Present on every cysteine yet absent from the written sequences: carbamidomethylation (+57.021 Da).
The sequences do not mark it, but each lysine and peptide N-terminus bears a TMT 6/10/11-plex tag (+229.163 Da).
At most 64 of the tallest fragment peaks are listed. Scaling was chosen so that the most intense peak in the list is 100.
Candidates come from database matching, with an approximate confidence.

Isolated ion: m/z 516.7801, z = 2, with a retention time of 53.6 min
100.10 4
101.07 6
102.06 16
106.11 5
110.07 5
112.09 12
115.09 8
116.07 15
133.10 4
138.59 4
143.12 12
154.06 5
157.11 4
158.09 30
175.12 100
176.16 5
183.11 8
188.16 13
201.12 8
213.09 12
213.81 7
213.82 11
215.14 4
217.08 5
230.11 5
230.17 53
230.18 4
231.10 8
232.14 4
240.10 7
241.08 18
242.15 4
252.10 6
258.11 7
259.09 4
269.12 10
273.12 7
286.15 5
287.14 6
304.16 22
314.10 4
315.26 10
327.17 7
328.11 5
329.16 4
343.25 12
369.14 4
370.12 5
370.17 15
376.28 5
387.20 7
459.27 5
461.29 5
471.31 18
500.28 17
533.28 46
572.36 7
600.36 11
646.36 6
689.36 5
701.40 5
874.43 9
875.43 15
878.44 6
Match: STDIPDR, 0.65
Neutral mass: 1031.546 Da
Annotated peaks: 112.09 [immonium R-NH3] | 157.11 [y1-H2O+] | 158.09 [y1-NH3+] | 175.12 [y1+] | 230.17 [tag ion] | 273.12 [y2-NH3+] | 370.17 [y3-NH3+] | 387.20 [y3+] | 500.28 [y4+] | 533.28 [b3+] | 646.36 [b4+]

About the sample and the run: Origin (species): Drosophila melanogaster. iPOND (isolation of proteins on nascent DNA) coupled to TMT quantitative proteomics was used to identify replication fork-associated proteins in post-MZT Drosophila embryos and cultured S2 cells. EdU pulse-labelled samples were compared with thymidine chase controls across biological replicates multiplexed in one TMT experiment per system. The sample: material: whole embryos; time: 3-5 h after egg laying (post-MZT); extract: iPOND streptavidin pull-down of EdU-labelled nascent chromatin; multiplexed conditions: EdU pulse and thymidine chase replicates. Enzyme used for proteolysis: trypsin. Fragmented by HCD.